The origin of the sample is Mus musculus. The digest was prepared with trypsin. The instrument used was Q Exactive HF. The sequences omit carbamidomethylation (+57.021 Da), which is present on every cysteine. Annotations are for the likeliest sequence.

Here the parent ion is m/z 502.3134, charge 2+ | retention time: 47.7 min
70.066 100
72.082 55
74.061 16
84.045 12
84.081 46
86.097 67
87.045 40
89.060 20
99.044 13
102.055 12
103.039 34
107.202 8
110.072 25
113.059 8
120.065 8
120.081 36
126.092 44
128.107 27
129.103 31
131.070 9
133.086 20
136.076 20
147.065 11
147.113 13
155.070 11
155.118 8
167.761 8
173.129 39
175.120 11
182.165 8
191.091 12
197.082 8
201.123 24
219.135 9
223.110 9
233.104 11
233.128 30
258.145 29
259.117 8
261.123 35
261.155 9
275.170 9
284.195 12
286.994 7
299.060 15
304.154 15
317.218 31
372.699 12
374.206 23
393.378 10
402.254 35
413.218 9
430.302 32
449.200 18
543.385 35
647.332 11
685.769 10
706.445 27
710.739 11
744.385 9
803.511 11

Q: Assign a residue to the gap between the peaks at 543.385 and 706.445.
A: The residue matching the gap of 163.060 is tyrosine (Y), residue mass 163.063.

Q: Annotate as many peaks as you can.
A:
147.113: y1 +K
317.218: y2 +K(ac)
430.302: y3 +L
543.385: y4 +I
706.445: y5 +Y
402.254: y6(2+) +P
201.123: b2 +VT
129.103: y1-H2O
173.129: a2
374.206: int. PYI
70.066: P immonium
72.082: V immonium
74.061: T immonium
84.081: K-NH3 immonium
86.097: L/I immonium
126.092: K(ac)-NH3 immonium
136.076: Y immonium

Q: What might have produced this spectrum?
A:
- VTPYILK(ac)K	0.99

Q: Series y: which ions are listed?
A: y1, y2, y3, y4, y5 and y6.